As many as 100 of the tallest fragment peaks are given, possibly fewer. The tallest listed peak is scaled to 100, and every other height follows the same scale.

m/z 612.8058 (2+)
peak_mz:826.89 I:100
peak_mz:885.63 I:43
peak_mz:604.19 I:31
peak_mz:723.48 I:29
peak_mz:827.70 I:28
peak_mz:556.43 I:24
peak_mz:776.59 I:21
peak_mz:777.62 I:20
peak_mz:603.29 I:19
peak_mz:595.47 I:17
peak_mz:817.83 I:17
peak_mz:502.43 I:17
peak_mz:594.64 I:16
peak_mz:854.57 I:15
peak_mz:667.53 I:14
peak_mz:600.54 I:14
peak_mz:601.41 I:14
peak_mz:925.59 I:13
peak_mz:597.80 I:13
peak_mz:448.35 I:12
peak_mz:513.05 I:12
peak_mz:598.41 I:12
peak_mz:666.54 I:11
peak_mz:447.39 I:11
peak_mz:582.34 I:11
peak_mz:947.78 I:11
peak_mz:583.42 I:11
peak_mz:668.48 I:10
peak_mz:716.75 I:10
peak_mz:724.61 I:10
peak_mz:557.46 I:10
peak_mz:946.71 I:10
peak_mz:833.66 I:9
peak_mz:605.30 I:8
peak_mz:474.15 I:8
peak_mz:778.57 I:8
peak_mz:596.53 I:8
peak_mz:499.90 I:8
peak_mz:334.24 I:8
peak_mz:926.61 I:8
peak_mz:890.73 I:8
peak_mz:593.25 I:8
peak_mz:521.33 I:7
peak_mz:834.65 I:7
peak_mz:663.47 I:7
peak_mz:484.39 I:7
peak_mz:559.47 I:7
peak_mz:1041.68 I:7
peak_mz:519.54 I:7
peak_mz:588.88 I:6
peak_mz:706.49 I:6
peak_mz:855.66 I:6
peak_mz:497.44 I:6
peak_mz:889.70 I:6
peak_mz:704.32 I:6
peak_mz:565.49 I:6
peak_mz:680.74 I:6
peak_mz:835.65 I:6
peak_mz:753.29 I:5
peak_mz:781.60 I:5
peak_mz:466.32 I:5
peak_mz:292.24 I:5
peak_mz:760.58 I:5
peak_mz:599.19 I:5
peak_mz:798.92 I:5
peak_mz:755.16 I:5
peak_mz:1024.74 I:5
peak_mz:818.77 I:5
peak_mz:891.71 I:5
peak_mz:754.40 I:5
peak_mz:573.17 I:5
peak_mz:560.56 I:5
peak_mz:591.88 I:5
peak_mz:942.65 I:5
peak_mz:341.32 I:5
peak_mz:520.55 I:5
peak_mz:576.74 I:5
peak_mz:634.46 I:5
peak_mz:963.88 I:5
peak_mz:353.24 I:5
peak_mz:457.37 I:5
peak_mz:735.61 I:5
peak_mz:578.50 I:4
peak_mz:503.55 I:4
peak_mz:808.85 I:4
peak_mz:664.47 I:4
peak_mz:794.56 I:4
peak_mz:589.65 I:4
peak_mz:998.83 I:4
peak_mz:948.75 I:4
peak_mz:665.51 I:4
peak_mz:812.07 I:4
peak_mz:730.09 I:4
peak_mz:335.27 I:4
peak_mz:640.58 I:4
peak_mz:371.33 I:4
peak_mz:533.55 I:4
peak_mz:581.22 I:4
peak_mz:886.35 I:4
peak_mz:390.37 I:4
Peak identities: 390.37 y(3) +QSR, 519.54 y(4) +E, 666.54 y(5) +F, 723.48 y(6) +G, 854.57 y(7) +M, 925.59 y(8) +A, 513.05 y(9)++ +V, 371.33 b(4), 502.43 b(5) +M, 559.47 b(6) +G, 484.39 b(5)-H2O, 604.19 parent-H2O++, 503.55 b(5) isotope, 724.61 y(6) isotope, 855.66 y(7) isotope, 926.61 y(8) isotope
Candidate sequences:
1. SLVAMGFEQSR	0.99
PTMs: none
Monoisotopic mass: 1223.5969 Da
Explained intensity: 19%
Bonds covered: 7 of 10
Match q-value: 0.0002
Observed mass: 1223.597 Da

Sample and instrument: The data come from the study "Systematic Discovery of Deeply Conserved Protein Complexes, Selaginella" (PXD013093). The sample was taken from Selaginella moellendorffii. Cleaved with trypsin. Data were collected on Orbitrap Fusion Lumos. Fragment m/z values are accurate only to about 0.5.